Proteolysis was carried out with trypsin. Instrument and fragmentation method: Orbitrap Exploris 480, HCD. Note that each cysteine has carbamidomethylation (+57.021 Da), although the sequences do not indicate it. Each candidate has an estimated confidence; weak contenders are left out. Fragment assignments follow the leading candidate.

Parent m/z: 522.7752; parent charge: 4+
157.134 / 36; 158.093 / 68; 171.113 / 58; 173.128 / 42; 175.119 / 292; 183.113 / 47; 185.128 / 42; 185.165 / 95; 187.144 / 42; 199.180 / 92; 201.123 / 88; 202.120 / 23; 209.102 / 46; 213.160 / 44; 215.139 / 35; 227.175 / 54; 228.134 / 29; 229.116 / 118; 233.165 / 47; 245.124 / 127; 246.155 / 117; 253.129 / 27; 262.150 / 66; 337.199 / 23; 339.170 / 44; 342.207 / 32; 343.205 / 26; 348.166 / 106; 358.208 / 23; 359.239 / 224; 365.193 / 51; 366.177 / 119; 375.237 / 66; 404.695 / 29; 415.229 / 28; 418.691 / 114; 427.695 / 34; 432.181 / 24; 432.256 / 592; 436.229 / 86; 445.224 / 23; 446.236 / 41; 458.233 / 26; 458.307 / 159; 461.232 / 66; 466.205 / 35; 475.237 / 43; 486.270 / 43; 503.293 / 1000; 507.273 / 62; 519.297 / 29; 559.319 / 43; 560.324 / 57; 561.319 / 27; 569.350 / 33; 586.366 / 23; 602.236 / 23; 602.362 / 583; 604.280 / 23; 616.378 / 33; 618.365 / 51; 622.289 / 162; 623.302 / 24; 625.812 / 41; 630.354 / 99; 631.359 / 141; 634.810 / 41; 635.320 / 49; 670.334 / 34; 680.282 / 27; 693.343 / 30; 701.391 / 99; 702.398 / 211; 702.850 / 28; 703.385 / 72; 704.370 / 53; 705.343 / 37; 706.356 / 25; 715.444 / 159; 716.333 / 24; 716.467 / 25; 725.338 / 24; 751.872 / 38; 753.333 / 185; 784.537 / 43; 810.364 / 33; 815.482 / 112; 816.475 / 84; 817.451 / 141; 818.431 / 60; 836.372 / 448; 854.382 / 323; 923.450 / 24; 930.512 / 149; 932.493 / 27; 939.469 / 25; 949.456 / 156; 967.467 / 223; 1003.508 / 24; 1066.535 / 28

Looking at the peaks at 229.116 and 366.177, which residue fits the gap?
Spacing 137.061 -> histidine (H), residue mass 137.059.

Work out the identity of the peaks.
175.12 = y1, 246.16 = y2, 359.24 = y3, 458.31 = y4, 586.37 = y5, 229.12 = b2, 366.18 = b3, 1003.51 = b10, 634.81 = b13++, 158.09 = y1-NH3, 348.17 = b3-H2O, 445.22 = b4-H2O, 670.33 = b7-H2O, 625.81 = b13-H2O++, 201.12 = a2

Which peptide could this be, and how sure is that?
EVHPPAGLAMHAGYAQVIAR (0.99)
Probable second peptide in the scan: GVAHAADMTLVAGLSR [z=3] - 228.13 = b3, 262.15 = y2, 365.19 = b4, 375.24 = y3, 432.26 = y4, 436.23 = b5, 503.29 = y5, 602.36 = y6, 622.29 = b7, 715.44 = y7, 753.33 = b8, 854.38 = b9, 967.47 = b10, 1066.54 = b11